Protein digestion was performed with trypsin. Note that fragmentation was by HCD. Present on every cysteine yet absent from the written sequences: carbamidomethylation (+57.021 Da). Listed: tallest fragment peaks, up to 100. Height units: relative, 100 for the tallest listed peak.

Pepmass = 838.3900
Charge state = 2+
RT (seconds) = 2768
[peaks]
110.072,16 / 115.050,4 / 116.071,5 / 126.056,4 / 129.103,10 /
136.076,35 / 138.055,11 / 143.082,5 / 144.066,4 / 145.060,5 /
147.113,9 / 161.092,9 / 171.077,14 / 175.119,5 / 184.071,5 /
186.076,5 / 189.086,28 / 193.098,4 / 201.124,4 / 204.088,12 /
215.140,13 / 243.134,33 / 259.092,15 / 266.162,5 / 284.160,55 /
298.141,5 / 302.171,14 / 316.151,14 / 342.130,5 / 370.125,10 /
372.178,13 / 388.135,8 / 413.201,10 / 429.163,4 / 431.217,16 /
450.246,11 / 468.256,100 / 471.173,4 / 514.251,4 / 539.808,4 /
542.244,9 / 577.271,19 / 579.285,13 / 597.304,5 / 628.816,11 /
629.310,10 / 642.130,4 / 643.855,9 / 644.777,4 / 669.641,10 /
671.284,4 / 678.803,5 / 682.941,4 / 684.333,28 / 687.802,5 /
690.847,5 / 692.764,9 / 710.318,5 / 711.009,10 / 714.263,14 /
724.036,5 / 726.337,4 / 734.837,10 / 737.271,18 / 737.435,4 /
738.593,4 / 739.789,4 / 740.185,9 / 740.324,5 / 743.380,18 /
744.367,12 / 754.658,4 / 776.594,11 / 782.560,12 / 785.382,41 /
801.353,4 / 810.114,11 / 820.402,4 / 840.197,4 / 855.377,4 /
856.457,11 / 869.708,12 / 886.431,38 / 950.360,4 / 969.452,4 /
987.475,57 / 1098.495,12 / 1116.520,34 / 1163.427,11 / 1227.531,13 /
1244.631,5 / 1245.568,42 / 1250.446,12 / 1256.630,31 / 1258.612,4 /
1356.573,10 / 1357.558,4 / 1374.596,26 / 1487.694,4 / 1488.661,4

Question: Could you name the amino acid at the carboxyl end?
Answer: Lysine, i.e. K.

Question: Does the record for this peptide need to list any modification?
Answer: The answer is no.

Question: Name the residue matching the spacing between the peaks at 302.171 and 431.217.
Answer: Taking the difference yields 129.046, in agreement with glutamate (E), residue mass 129.043.

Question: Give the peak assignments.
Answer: {"110.072": "imm(H)", "129.103": "y1-H2O", "147.113": "y1", "161.092": "a2", "171.077": "b2-H2O", "189.086": "b2", "215.140": "internal TI", "243.134": "internal IE", "259.092": "internal EE", "266.162": "y2-H2O", "284.160": "b3-H2O", "302.171": "b3", "370.125": "internal EEE-H2O", "372.178": "internal IEE", "388.135": "internal EEE", "413.201": "b4-H2O", "431.217": "b4", "450.246": "y4-H2O", "468.256": "y4", "542.244": "b5-H2O", "579.285": "y5-H2O", "597.304": "y5", "671.284": "b6-H2O", "678.803": "y12-H2O 2+", "684.333": "y6", "687.802": "y12 2+", "785.382": "y7", "886.431": "y8", "969.452": "y9-H2O", "987.475": "y9", "1098.495": "y10-H2O", "1116.520": "y10", "1227.531": "y11-H2O", "1245.568": "y11", "1356.573": "y12-H2O", "1357.558": "y12-NH3", "1374.596": "y12", "1487.694": "y13"}

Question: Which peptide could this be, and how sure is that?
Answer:
- STIEEETTTSEPSHK, high